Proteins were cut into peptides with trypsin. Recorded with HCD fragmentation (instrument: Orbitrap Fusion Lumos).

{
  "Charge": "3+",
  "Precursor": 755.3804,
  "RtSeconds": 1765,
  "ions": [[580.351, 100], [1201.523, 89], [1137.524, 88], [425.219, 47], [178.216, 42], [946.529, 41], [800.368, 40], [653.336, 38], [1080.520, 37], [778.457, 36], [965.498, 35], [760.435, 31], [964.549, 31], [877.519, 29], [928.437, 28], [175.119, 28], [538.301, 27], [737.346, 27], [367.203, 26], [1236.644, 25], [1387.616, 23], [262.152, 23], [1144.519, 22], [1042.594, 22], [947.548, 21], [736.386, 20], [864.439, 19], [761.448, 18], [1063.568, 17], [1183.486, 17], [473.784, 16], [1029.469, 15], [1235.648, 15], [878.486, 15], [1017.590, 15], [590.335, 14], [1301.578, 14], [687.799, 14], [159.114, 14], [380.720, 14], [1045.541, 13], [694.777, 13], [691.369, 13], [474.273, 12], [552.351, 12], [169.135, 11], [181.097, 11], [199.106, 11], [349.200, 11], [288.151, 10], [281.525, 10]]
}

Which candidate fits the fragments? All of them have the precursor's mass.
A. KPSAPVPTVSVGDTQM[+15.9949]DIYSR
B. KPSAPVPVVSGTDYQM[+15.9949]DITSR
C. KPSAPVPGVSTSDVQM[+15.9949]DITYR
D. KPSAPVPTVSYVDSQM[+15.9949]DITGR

Candidate A. Series b and y, matched ions: 15 for A, 5 for B, 2 for C and 7 for D.

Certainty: secure
What each peak is: y1 +R at 175.119, y2 +S at 262.152, y3 +Y at 425.219, y4 +I at 538.301, y5 +D at 653.336, y6 +M[+15.9949] at 800.368, y7 +Q at 928.437, y8 +T at 1029.469, y9 +D at 1144.519, y10 +G at 1201.523, y12 +SV at 1387.616, b6 at 580.351, b8 +PT at 778.457, b9 +V at 877.519, b10 +S at 964.549, b13 +VGD at 1235.648, y10-CH4SO at 1137.524, y10-H2O at 1183.486, b4-NH3 at 367.203, b8-H2O at 760.435, b8-H2O^2 at 380.720, b10-H2O at 946.529, b10-NH3^2 at 474.273, a6 at 552.351